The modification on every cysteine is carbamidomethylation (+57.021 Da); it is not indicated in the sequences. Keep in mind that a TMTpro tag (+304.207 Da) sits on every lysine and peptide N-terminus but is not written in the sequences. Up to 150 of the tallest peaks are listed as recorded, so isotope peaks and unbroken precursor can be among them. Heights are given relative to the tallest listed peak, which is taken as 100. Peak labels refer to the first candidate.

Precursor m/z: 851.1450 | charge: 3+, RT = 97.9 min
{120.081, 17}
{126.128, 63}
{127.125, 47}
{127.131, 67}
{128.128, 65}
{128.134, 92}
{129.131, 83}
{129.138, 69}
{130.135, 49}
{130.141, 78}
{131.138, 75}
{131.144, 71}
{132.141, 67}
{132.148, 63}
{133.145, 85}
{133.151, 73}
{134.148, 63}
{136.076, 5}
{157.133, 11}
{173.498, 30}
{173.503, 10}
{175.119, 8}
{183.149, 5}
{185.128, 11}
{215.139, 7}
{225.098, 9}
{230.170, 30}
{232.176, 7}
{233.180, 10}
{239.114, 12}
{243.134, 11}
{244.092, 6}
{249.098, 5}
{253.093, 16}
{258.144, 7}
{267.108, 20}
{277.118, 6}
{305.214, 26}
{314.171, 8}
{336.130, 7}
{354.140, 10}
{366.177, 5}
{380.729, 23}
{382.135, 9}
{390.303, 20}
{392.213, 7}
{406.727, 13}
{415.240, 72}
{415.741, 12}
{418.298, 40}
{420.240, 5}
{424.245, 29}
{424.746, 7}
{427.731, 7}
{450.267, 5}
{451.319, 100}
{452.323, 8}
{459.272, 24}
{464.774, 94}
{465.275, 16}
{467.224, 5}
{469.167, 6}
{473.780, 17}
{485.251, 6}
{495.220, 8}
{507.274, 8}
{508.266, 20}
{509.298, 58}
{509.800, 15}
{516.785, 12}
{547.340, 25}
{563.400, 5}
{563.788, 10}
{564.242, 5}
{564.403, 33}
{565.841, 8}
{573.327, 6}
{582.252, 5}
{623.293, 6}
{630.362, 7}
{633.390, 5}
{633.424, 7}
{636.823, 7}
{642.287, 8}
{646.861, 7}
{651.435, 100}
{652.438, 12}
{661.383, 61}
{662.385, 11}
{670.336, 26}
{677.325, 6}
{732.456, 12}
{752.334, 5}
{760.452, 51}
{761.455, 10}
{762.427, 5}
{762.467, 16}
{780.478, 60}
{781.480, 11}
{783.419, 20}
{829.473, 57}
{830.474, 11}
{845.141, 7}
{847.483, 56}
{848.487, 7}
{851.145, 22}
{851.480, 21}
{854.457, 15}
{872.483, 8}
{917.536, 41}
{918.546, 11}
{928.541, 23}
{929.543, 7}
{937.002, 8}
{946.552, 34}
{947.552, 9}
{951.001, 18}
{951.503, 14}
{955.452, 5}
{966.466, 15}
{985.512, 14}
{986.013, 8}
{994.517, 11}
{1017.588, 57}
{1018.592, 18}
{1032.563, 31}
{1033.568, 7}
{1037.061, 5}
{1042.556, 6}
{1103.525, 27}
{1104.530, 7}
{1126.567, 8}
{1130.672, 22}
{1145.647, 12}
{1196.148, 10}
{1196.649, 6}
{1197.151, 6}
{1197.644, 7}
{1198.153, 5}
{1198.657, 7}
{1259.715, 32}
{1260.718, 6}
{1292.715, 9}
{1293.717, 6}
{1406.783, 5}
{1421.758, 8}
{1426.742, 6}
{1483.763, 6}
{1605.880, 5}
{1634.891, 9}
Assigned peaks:
y1 +K	451.319
y2 +I	564.403
y3 +S	651.435
y4 +E	780.478
y5 +H	917.536
y5++	459.272
y6 +D	1032.563
y6++	516.785
y7 +L	1145.647
y7++	573.327
y8 +F	1292.715
y8++	646.861
y9 +E	1421.758
y11 +AL	1605.880
b1 +L	418.298
b2 +E	547.340
b3 +N	661.383
b4 +V	760.452
b5 +S	847.483
b6 +V	946.552
b7 +A	1017.588
b8 +L	1130.672
b9 +E	1259.715
b10 +F	1406.783
b12 +LD	1634.891
b14++ +HE	951.001
b15++ +S	994.517
y3-H2O	633.424
y4-H2O	762.467
y5-H2O++	450.267
b5-H2O	829.473
b6-H2O	928.541
b15-H2O++	985.512
b16-NH3++	1042.556
a1	390.303
a3	633.390
a4	732.456
prec-H2O+++	845.141
prec+++	851.145
int(AL-CO)	157.133
int(AL)	185.128
int(LE-CO)	215.139
int(DH-CO)	225.098
int(HE-CO)	239.114
int(LE)	243.134
int(EN)	244.092
int(HE-H2O)	249.098
int(DH)	253.093
int(SVA)	258.144
int(HE)	267.108
int(EF)	277.118
int(ALE)	314.171
int(HES-H2O)	336.130
int(HES)	354.140
int(LDH)	366.177
int(DHE)	382.135
int(HESI)	467.224
int(DHES)	469.167
int(LDHE)	495.220
imm(F)	120.081
whole tag	305.214
tag reporter	126.128
tag reporter	127.125
tag reporter	127.131
tag reporter	128.128
tag reporter	128.134
tag reporter	129.131
tag reporter	129.138
tag reporter	130.135
tag reporter	130.141
tag reporter	131.138
tag reporter	131.144
tag reporter	132.141
tag reporter	132.148
tag reporter	133.145
tag reporter	133.151
tag reporter	134.148
y1 M+1	452.323
y3 M+1	652.438
b3 M+1	662.385
b4 M+1	761.455
y4 M+1	781.480
b5-H2O M+1	830.474
b5 M+1	848.487
prec+++ M+1	851.480
y5 M+1	918.546
b6-H2O M+1	929.543
b6 M+1	947.552
b14++ M+1	951.503
b15-H2O++ M+1	986.013
b7 M+1	1018.592
y6 M+1	1033.568
b9 M+1	1260.718
y8 M+1	1293.717
Shortlist:
- LENVSVALEFLDHESIK, 99%
Formula: C103[13C]14H189N23[15N]4O35
Monoisotopic mass: 2550.4190 Da
Precursor error: -2.3 ppm
Intensity explained: 77%
From protein: Filamin B (Flnb, A0A0G2JXT8)
Location: 77-93
Observed mass: 2550.413 Da
Residues whose order the peaks leave open: none

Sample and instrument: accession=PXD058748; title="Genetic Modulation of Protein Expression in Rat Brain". The origin of the sample is Rattus norvegicus. Conditions of this sample: material: whole brain. Protease for the digest: trypsin. Spectra were acquired by HCD fragmentation; the instrument was Orbitrap Fusion.